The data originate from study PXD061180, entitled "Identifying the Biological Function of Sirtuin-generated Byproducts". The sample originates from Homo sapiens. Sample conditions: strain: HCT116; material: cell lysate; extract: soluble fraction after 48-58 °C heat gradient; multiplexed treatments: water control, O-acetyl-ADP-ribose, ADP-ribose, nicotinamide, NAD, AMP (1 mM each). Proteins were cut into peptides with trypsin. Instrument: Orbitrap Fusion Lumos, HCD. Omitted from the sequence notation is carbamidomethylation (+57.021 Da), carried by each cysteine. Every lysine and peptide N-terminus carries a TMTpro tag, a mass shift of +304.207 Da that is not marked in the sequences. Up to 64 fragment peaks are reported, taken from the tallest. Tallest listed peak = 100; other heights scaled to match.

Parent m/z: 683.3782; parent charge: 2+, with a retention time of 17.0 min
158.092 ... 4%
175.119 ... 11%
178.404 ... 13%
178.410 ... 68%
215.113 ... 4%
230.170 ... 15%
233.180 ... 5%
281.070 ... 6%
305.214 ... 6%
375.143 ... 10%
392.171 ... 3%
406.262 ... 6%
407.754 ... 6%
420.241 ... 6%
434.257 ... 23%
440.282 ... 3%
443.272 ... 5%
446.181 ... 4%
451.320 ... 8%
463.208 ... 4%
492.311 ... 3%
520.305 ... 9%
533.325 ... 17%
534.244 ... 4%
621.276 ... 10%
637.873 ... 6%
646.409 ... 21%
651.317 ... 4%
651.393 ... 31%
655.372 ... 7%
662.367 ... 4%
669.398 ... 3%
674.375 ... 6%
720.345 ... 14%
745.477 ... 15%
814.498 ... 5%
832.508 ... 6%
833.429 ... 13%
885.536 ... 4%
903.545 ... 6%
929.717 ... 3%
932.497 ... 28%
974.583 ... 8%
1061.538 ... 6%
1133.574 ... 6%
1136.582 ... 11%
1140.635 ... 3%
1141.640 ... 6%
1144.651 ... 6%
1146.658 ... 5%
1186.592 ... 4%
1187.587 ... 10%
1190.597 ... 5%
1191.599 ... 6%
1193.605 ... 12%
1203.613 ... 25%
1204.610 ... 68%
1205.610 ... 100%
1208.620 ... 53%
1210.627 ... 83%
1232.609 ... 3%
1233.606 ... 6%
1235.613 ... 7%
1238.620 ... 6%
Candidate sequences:
  EVIVSAACGR: almost certain, 99%
Modified residues: only the fixed ones
Precursor mass error: +0.9 ppm
Cleavages seen: 8 of 9
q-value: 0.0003
Source protein: Protein RCC2 (RCC2, Q9P258)
Organism: Homo sapiens
Observed mass: 1364.742 Da
Termini: one end was not made by the enzyme
Order taken from the database: C8-G9
Assignments:
158.092 ... 4% y1-NH3
175.119 ... 11% y1
178.404 ... 13% unknown
178.410 ... 68% unknown
215.113 ... 4% y2-NH3
230.170 ... 15% unknown
233.180 ... 5% unknown
281.070 ... 6% unknown
305.214 ... 6% cleaved tag
375.143 ... 10% y3-NH3
392.171 ... 3% y3
406.262 ... 6% a1
407.754 ... 6% unknown
420.241 ... 6% unknown
434.257 ... 23% b1
440.282 ... 3% unknown
443.272 ... 5% unknown
446.181 ... 4% y4-NH3
451.320 ... 8% unknown
463.208 ... 4% y4
492.311 ... 3% unknown
520.305 ... 9% unknown
533.325 ... 17% b2
534.244 ... 4% y5
621.276 ... 10% y6
637.873 ... 6% unknown
646.409 ... 21% b3
651.317 ... 4% unknown
651.393 ... 31% unknown
655.372 ... 7% unknown
662.367 ... 4% unknown
669.398 ... 3% unknown
674.375 ... 6% parent-H2O^2
720.345 ... 14% y7
745.477 ... 15% b4
814.498 ... 5% b5-H2O
832.508 ... 6% b5
833.429 ... 13% y8
885.536 ... 4% b6-H2O
903.545 ... 6% b6
929.717 ... 3% unknown
932.497 ... 28% y9
974.583 ... 8% b7
1061.538 ... 6% unknown
1133.574 ... 6% unknown
1136.582 ... 11% unknown
1140.635 ... 3% unknown
1141.640 ... 6% unknown
1144.651 ... 6% unknown
1146.658 ... 5% unknown
1186.592 ... 4% unknown
1187.587 ... 10% unknown
1190.597 ... 5% unknown
1191.599 ... 6% unknown
1193.605 ... 12% unknown
1203.613 ... 25% unknown
1204.610 ... 68% unknown
1205.610 ... 100% unknown
1208.620 ... 53% unknown
1210.627 ... 83% unknown
1232.609 ... 3% unknown
1233.606 ... 6% unknown
1235.613 ... 7% unknown
1238.620 ... 6% unknown